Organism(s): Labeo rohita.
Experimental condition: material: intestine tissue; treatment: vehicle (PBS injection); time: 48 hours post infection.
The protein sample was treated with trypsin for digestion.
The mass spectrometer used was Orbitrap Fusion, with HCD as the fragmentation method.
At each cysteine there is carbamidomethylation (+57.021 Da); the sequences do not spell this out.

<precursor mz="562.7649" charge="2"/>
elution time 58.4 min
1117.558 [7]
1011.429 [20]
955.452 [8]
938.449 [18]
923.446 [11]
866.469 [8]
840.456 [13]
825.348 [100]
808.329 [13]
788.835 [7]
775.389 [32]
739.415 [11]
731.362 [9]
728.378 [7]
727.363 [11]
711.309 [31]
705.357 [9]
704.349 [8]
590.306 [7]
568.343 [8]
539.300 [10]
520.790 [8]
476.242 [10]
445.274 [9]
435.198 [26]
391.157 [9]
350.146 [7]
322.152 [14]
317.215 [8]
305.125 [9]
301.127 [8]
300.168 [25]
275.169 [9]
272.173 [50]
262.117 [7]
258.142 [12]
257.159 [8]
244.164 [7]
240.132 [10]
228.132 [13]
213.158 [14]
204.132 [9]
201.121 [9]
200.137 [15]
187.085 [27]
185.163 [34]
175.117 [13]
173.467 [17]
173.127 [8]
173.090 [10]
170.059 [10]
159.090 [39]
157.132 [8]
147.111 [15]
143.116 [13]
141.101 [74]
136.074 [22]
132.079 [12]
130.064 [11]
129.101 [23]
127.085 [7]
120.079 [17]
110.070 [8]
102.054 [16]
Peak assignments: 825.348: y6+ | 272.173: a2+ | 159.090: immonium W | 711.309: y5+ | 435.198: y3+ | 300.168: b2+ | 129.101: y1-H2O+ | 1011.429: y7+ | 120.079: immonium F | 102.054: immonium E | 147.111: y1+ | 808.329: y6-NH3+ | 258.142: y2-NH3+ | 391.157: int NFE | 275.169: y2+ | 257.159: y2-H2O+
Putative IDs: {"LWNFECQK": "99%"}
Mods: only the fixed ones
Formula: C51H73N13O14S
Source protein: Dermatopontin (H4Q32_012120, A0ABQ8ML37)
Residues whose order the peaks leave open: F4-E5